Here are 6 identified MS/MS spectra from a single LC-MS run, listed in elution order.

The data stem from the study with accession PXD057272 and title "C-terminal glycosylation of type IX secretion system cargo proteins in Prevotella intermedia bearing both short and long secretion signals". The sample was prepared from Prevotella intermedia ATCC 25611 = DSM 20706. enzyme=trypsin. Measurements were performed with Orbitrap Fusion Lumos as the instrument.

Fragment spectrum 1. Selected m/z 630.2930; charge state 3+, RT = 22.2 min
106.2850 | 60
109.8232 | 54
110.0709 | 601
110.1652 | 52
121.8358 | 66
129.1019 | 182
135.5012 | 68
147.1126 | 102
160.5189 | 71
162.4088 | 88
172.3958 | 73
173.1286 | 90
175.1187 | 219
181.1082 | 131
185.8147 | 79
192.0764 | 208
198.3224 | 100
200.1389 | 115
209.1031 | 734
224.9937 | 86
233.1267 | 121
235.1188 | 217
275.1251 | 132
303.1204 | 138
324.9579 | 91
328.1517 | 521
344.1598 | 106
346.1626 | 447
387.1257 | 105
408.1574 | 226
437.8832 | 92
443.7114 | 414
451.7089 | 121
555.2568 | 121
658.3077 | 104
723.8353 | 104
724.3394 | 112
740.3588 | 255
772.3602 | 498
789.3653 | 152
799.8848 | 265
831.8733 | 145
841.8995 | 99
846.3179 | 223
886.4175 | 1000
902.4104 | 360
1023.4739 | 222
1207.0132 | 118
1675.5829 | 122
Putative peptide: AHHPYM[Oxidation]IHPGFHTGDR (confidence 90%)
Fragment ions:
175.1187	y1
789.3653	y7
886.4175	y8
443.7114	y8(2+)
1023.4739	y9
723.8353	y12(2+)
772.3602	y13(2+)
209.1031	b2
346.1626	b3
740.3588	y13-CH4SO(2+)
831.8733	y14-H2O(2+)
328.1517	b3-H2O
181.1082	a2
235.1188	int. HP
275.1251	int. HH
408.1574	int. PYM[Oxidation]
110.0709	imm H
724.3394	y12(2+) 13C

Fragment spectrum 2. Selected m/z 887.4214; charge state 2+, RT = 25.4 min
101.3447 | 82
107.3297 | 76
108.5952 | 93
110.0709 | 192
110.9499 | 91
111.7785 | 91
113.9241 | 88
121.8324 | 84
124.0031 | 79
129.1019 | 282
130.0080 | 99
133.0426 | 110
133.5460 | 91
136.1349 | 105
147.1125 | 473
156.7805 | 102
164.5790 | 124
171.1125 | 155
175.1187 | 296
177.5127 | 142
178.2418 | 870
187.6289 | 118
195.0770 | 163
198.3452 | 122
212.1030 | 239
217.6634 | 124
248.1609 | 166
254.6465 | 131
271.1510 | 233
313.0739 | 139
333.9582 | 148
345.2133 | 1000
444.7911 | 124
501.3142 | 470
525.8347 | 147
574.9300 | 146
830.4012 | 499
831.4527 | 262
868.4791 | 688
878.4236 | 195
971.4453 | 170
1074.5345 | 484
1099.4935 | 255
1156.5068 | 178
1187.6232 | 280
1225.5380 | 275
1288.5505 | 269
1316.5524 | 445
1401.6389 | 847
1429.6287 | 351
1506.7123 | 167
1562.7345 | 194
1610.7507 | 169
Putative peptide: RNPGGTC[Carbamidomethyl]LNEGC[Carbamidomethyl]IPTK (confidence 90%)
Fragment ions:
147.1125	y1
248.1609	y2
345.2133	y3
271.1510	b2
1099.4935	b10
1156.5068	b11
1316.5524	b12
1429.6287	b13
129.1019	y1-H2O
1288.5505	a12
1401.6389	a13
878.4236	precursor-H2O(2+)
212.1030	int. PGG
133.0426	imm C(cam)

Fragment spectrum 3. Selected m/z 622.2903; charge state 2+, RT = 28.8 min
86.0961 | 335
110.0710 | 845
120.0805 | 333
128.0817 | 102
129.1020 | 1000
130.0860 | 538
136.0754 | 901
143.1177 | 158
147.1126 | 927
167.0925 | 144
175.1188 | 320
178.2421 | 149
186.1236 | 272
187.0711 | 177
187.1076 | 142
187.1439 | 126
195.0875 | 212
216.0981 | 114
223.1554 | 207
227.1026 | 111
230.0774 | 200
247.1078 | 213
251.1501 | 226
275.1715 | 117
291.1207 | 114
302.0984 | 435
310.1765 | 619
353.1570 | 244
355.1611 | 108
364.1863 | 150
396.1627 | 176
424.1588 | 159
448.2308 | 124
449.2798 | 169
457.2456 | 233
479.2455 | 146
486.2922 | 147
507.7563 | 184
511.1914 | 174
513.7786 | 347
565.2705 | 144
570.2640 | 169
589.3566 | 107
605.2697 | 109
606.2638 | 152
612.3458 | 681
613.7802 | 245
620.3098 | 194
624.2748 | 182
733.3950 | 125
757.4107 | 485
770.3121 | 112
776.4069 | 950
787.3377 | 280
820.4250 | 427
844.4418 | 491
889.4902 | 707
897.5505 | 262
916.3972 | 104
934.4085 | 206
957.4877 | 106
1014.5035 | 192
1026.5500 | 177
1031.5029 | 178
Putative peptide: NDGHSLYFYK (confidence 99%)
Fragment ions:
147.1126	y1
310.1765	y2
457.2456	y3
620.3098	y4
733.3950	y5
820.4250	y6
957.4877	y7
479.2455	y7(2+)
1014.5035	y8
507.7563	y8(2+)
565.2705	y9(2+)
230.0774	b2
424.1588	b4
511.1914	b5
624.2748	b6
787.3377	b7
934.4085	b8
129.1020	y1-H2O
130.0860	y1-NH3
606.2638	b6-H2O
770.3121	b7-NH3
916.3972	b8-H2O
396.1627	a4
613.7802	precursor-NH3(2+)
167.0925	int. GH-CO
195.0875	int. GH
364.1863	int. SLY
86.0961	imm L/I
110.0710	imm H
120.0805	imm F
136.0754	imm Y
Probably mixed in: NTHLSQLSWR, charge 2, m/z 621.32; its peaks: y1 175.1188, b2 216.0981, b3 353.1570, y3 448.2308, y6 776.4069, y7 889.4902, y8 1026.5500

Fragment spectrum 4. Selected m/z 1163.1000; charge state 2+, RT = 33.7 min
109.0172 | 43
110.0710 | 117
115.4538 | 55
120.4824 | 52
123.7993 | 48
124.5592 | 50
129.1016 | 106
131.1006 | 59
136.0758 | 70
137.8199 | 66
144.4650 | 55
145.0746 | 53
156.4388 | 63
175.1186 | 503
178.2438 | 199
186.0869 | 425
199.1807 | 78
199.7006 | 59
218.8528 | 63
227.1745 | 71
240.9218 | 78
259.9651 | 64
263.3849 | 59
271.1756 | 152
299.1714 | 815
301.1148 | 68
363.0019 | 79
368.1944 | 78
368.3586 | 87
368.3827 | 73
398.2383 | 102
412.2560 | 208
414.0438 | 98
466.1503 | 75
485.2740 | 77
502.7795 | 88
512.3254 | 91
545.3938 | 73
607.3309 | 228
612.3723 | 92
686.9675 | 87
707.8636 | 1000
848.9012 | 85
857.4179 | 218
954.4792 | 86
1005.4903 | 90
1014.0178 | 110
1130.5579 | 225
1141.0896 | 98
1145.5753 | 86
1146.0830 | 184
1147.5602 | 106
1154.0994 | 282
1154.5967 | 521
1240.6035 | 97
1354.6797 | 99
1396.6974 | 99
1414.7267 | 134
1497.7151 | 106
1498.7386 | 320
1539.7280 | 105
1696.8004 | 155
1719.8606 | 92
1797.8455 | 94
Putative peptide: ANIIVTPSDHIVTNQDEFRR (confidence 90%)
Fragment ions:
175.1186	y1
607.3309	y4
1414.7267	y11
707.8636	y11(2+)
857.4179	y14(2+)
1014.0178	y17(2+)
186.0869	b2
299.1714	b3
412.2560	b4
612.3723	b6
1396.6974	y11-H2O
1696.8004	y14-NH3
848.9012	y14-NH3(2+)
1797.8455	y15-NH3
271.1756	a3
1154.0994	precursor-H2O(2+)
1154.5967	precursor-NH3(2+)
199.1807	int. II-CO
227.1745	int. II
110.0710	imm H

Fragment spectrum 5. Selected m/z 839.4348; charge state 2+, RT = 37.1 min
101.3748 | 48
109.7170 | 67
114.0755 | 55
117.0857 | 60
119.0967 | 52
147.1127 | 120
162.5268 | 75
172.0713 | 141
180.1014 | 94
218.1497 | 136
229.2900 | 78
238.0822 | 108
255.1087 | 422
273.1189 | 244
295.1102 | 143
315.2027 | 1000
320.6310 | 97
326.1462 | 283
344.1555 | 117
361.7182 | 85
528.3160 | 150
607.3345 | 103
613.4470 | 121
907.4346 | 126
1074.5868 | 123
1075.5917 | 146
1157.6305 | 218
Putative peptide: GNTAIM[Oxidation]FTQVANVPAK (confidence 99%)
Fragment ions:
147.1127	y1
218.1497	y2
315.2027	y3
528.3160	y5
1074.5868	y10
172.0713	b2
273.1189	b3
344.1555	b4
1157.6305	y11-CH4SO
255.1087	b3-H2O
326.1462	b4-H2O
295.1102	int. M[Oxidation]F
1075.5917	y10 13C

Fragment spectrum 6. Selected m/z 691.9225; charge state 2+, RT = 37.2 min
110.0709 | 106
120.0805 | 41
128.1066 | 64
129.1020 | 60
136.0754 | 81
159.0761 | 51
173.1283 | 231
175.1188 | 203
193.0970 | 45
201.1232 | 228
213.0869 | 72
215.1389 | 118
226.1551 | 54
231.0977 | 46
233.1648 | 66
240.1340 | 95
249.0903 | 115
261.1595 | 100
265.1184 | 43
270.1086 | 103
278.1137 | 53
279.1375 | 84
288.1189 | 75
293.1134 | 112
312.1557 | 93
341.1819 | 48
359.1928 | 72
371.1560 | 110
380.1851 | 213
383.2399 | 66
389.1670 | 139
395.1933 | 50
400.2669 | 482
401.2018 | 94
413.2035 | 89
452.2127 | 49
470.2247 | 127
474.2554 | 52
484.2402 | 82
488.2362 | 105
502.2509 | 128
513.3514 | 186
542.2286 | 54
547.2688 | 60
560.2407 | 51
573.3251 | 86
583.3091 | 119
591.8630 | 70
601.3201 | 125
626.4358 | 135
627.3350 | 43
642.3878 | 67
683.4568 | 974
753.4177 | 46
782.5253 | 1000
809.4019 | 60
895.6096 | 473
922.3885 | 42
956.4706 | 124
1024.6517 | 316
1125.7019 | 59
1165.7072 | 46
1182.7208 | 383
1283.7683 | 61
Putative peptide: VTGTEIVGLIPKR (confidence 99%)
Fragment ions:
175.1188	y1
400.2669	y3
513.3514	y4
626.4358	y5
683.4568	y6
782.5253	y7
895.6096	y8
1024.6517	y9
1125.7019	y10
1182.7208	y11
591.8630	y11(2+)
1283.7683	y12
642.3878	y12(2+)
201.1232	b2
359.1928	b4
488.2362	b5
601.3201	b6
383.2399	y3-NH3
240.1340	b3-H2O
341.1819	b4-H2O
470.2247	b5-H2O
583.3091	b6-H2O
173.1283	a2
573.3251	a6
159.0761	int. TG
213.0869	int. TE-H2O
226.1551	int. PK
231.0977	int. TE
270.1086	int. GTE-H2O
288.1189	int. GTE
389.1670	int. TGTE
401.2018	int. GTEI